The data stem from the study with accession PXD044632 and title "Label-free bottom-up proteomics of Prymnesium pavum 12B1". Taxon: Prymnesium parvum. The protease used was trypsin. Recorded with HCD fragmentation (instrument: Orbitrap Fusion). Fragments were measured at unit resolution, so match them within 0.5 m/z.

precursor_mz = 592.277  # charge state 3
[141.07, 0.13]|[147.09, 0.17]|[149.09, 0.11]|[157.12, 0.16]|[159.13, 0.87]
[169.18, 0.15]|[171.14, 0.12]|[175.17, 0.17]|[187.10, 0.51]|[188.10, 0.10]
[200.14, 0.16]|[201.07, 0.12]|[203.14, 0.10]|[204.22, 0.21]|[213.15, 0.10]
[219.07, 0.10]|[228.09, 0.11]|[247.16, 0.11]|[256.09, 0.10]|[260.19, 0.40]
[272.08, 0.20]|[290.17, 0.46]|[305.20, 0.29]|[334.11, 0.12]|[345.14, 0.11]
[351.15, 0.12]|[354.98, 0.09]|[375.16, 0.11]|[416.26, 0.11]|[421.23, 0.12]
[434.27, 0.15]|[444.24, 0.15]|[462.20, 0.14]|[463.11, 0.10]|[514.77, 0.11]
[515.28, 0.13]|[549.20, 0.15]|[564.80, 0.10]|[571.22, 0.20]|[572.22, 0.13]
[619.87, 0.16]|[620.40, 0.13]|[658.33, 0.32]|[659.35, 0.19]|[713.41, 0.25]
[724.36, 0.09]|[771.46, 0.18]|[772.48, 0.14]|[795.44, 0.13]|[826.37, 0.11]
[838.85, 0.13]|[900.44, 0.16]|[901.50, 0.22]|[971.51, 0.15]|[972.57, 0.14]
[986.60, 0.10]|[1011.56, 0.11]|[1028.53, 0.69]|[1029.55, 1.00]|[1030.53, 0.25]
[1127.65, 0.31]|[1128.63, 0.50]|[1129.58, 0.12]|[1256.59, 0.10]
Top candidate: VSSDMQVGAELSHETGK
Confidence: secure, 99%
Formula: C72H119N21O29S; Cleavages seen: 13 of 16; Protein: Uncharacterized protein (AB1Y20_001295, A0AB34K7E0); Location: 280-296; Organism: Prymnesium parvum; Observed mass: 1773.809 Da
Annotated peaks:
y1	147.09
a2	159.13
b2-H2O	169.18
b2	187.10
y2	204.22
b3-H2O	256.09
y3	305.20
y4-H2O	416.26
y4	434.27
y10++	514.77
y5	571.22
y6	658.33
y7	771.46
y16++	838.85
y8	900.44
y9	971.51
y10	1028.53
y11	1127.65